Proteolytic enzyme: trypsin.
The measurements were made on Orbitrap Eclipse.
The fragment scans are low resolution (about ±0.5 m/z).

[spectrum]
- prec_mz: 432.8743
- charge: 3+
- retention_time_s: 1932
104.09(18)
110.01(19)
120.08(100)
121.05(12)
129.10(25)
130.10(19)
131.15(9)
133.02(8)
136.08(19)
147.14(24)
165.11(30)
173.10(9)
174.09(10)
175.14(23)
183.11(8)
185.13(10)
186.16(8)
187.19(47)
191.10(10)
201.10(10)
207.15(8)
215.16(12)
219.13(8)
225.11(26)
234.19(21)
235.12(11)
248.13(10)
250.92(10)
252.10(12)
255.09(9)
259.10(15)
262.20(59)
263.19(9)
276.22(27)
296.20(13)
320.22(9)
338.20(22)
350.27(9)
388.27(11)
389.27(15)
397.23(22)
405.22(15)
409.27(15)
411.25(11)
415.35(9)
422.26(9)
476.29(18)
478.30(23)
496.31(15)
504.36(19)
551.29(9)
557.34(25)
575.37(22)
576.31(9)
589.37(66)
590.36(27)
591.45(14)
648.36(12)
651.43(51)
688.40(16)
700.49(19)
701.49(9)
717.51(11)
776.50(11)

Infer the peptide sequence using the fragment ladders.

The precursor ion (m/z 432.8743, charge 3+) has a neutral mass of 1295.601 Da.

y series (read from the C-terminus; start 19.018, water plus a proton):
y1 147.14: +128.12 = K/Q
y2 234.19: +87.05 = S
y3 397.23: +163.04 = Y
y4 557.34: +160.11 = C(+57.02)
y5 688.40: +131.06 = M
Step from the last y ion to MH+: 608.21 = a gap (residues unknown)

b ladder, read from the N-terminal end, beginning with a proton (1.007):
b2 225.11: +224.10 = perhaps H + S (order unknown)
b3 338.20: +113.09 = L/I
b4 409.27: +71.07 = A
b5 496.31: +87.04 = S

Across the two ladders, b 496.31 to the complement of y 688.40: 112.91 = L/I

Putting the steps together: [gap 224.10]LASLMC[+57.0215]YS(K/Q). This is not a full sequence. L stands for leucine or isoleucine, which have the same mass.

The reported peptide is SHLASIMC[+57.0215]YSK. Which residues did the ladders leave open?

224.10: SH, 224.091 by calculation
Peptide mass: 1295.600 Da (calculated).

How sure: 0.99
Interpreted peaks: 104.09 -> Imm-M, 110.01 -> Imm-H, 129.10 -> y1-H2O, 136.08 -> Imm-Y, 147.14 -> y1, 207.15 -> b2-H2O, 225.11 -> b2, 234.19 -> y2, 320.22 -> b3-H2O, 338.20 -> b3, 397.23 -> y3, 409.27 -> b4, 478.30 -> b5-H2O, 496.31 -> b5, 557.34 -> y4, 688.40 -> y5